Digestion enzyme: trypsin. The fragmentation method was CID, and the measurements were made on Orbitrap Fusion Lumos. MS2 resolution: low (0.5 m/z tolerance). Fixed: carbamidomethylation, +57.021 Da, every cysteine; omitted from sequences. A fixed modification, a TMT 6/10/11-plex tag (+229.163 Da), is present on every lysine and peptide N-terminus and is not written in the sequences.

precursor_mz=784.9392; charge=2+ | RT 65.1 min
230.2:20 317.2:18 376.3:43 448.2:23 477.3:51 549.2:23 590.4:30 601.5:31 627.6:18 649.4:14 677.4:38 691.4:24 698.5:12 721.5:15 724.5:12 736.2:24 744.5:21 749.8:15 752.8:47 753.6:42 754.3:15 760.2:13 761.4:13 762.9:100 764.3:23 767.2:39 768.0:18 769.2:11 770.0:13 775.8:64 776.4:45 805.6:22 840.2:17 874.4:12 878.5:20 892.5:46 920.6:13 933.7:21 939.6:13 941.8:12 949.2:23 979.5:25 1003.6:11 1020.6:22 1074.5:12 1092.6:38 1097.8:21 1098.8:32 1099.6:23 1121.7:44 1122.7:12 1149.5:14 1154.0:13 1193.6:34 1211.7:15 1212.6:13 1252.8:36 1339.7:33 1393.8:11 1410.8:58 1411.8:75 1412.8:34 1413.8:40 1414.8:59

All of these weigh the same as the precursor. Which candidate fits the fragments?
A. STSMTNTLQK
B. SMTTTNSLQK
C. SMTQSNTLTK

Which one? C, SMTQSNTLTK. Matched ions (b and y): 5 for A, 8 for B and 18 for C.

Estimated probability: 0.99
Peaks accounted for: 376.3 y1, 477.3 y2, 590.4 y3, 691.4 y4, 805.6 y5, 892.5 y6, 1020.6 y7, 1121.7 y8, 1252.8 y9, 317.2 b1, 448.2 b2, 549.2 b3, 677.4 b4, 764.3 b5, 878.5 b6, 979.5 b7, 1092.6 b8, 1193.6 b9, 1003.6 y7-NH3, 1074.5 b8-H2O, 649.4 a4, 775.8 parent-H2O²⁺, 1122.7 y8 isotope